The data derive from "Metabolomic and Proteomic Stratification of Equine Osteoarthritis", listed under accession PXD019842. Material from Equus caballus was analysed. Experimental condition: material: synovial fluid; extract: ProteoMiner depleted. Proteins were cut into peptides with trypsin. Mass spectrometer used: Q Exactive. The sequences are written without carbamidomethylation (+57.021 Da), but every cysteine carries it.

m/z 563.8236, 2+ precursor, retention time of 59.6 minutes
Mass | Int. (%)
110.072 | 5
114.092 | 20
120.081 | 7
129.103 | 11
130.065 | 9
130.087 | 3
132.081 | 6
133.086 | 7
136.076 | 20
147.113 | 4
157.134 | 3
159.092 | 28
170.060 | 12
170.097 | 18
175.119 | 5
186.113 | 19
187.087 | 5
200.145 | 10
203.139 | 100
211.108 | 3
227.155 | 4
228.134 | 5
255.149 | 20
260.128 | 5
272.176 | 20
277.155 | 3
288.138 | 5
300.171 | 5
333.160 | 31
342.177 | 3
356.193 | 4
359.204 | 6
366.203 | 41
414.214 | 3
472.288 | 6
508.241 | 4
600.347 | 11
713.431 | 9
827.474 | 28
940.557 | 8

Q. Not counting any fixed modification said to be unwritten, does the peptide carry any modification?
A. The answer is no.

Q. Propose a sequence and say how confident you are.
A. WLNIQLSPR
Chance of being right: 99%
Competing matches: none in contention

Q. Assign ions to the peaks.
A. 175.119 [y1], 359.204 [y3], 472.288 [y4], 600.347 [y5], 713.431 [y6], 827.474 [y7], 940.557 [y8], 300.171 [b2], 414.214 [b3], 342.177 [y3-NH3], 228.134 [y4-NH3²⁺], 356.193 [int(NIQ)], 159.092 [W immonium]

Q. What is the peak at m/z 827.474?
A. m/z 827.474 is labelled y7, which refers to the last 7 residues (NIQLSPR), charge 1+.

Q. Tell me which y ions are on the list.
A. y1, y3, y4, y5, y6, y7 and y8.

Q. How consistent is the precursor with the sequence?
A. The error is +2.8 ppm relative to the theoretical m/z of 563.8220.

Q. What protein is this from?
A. Carboxypeptidase N subunit 2 (CPN2, A0A9L0SFU2), residues 544 to 552.